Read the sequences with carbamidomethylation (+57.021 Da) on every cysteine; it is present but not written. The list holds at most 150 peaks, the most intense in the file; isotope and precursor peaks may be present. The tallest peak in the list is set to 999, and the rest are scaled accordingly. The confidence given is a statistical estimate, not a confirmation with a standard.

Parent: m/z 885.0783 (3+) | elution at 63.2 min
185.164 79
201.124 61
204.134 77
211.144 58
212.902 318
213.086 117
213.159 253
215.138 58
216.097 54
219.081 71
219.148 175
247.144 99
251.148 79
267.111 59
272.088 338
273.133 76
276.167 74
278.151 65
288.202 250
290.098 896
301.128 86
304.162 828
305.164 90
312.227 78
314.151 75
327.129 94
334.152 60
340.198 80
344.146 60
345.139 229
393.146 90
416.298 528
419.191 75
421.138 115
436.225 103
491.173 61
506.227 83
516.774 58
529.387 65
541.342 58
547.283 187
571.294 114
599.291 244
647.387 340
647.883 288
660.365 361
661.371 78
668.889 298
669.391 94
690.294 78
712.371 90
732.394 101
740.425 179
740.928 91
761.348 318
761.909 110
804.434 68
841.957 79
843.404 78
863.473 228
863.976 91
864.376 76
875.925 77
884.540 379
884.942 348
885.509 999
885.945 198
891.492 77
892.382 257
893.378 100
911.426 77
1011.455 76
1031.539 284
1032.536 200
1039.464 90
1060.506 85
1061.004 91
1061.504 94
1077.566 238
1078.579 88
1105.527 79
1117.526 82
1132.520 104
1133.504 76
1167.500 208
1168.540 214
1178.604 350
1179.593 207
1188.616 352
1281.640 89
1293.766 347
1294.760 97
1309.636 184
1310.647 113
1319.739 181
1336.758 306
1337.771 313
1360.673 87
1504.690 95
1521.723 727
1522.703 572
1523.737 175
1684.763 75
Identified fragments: y2 at 304.16 | y3 at 419.19 | y4 at 547.28 | y5 at 660.37 | y9 at 1031.54 | y11 at 1309.64 | y13 at 1521.72 | y13^2+ at 761.35 | y14 at 1684.76 | y15^2+ at 911.43 | y18^2+ at 1060.51 | b3 at 290.10 | b4 at 421.14 | b10 at 1132.52 | y13-17 at 1504.69 | b3-18 at 272.09 | a4 at 393.15 | internal PDYD at 491.17 | y2 13C at 305.16 | y5 13C at 661.37 | y9 13C at 1032.54 | y18^2+ 13C at 1061.00 | y18^2+ 13C2 at 1061.50 | y11 13C at 1310.65
Putative peptide: SSDMIGQLHYPDYDGSNILKDER (very strong, 99%)
Calculated mass: 2652.2126 Da | Intensity explained: 30% | Backbone bonds with an ion: 12 of 22 | Stretches of unproven order: S1-D3, G6-L8, P11-D12, Y13-D14, G15-I18, E22-R23

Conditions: Taxon: Dreissena polymorpha. The protease used was trypsin. Instrument | Q Exactive.